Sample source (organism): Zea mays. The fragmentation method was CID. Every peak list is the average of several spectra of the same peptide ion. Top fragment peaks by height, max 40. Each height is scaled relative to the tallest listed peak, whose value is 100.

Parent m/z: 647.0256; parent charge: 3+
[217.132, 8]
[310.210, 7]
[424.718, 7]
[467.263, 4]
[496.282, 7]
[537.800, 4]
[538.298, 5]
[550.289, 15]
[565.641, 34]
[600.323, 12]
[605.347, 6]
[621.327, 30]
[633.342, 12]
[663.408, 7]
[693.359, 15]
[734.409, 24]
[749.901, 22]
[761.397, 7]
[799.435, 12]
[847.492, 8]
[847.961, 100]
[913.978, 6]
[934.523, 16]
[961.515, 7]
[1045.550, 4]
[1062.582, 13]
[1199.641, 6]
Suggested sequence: IMPVIWHQSLLAFVER, 0.99
Molecular formula: C92H143N23O21S; Backbone bonds with an ion: 11 of 15; Residues whose order the peaks leave open: I1-M2, F13-R16
Annotated peaks: a2 217.132, PVI internal 310.210, PVIW internal 496.282, y4 550.289, y14³⁺ 565.641, y10²⁺ 600.323, y5 621.327, PVIWH internal 633.342, y11²⁺ 693.359, y6 734.409, y12²⁺ 749.901, PVIWHQ internal 761.397, y13²⁺ 799.435, y7 847.492, y14²⁺ 847.961, y8 934.523, y9-NH3 1045.550, y9 1062.582, y10 1199.641